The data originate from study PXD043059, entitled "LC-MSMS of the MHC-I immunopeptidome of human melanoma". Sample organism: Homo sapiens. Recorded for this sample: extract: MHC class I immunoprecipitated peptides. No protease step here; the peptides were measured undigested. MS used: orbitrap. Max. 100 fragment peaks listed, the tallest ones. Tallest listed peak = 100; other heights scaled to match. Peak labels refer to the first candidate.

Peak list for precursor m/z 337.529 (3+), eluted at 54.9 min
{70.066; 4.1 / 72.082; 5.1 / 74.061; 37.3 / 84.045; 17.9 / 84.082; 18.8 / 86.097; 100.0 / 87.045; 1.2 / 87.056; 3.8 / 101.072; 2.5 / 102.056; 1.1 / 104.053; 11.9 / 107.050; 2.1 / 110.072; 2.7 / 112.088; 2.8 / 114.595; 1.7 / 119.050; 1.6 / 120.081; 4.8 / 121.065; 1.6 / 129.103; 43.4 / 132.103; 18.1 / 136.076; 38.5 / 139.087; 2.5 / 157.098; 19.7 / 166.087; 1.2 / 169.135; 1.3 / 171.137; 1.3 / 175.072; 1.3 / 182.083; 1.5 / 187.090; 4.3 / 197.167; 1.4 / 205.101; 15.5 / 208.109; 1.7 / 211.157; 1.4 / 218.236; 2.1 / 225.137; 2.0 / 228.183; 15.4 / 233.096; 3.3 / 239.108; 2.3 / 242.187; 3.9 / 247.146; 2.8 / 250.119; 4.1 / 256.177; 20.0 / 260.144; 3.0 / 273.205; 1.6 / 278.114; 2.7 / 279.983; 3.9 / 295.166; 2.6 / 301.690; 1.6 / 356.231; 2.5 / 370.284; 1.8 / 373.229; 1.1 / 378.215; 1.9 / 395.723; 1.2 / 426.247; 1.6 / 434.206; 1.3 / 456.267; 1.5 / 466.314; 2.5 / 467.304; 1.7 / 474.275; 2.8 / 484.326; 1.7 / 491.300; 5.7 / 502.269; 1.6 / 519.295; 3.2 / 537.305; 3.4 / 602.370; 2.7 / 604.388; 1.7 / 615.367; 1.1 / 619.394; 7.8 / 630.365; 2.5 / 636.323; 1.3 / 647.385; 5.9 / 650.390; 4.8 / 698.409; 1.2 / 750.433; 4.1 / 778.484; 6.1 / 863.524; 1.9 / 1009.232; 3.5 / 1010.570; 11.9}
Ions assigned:
132.10	y1
295.17	y2
537.31	y4
650.39	y5
778.48	y6
233.10	b2
474.28	b4
602.37	b5
301.69	b5++
519.30	y4-H2O
456.27	b4-H2O
698.41	b6-H2O
74.06	a1
205.10	a2
1010.57	parent
242.19	int KL
250.12	int NY-CO
260.14	int MK
278.11	int NY
356.23	int LKN
370.28	int KLK
373.23	int MKL
484.33	int KLKN
84.08	imm(K-NH3)
86.10	imm(L/I)
87.06	imm(N)
104.05	imm(M)
136.08	imm(Y)
Peptide call: TMKLKNYL 0.99
Modified residues: none
Formula: C46H79N11O12S
Theoretical neutral mass: 1009.5630 Da
Matched intensity: 58%
Bonds covered: 6 of 7
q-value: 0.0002
Source protein: AF4/FMR2 family member 4 (AFF4, Q9UHB7)
Organism: Homo sapiens
Neutral mass: 1009.565 Da
Stretches of unproven order: T1-M2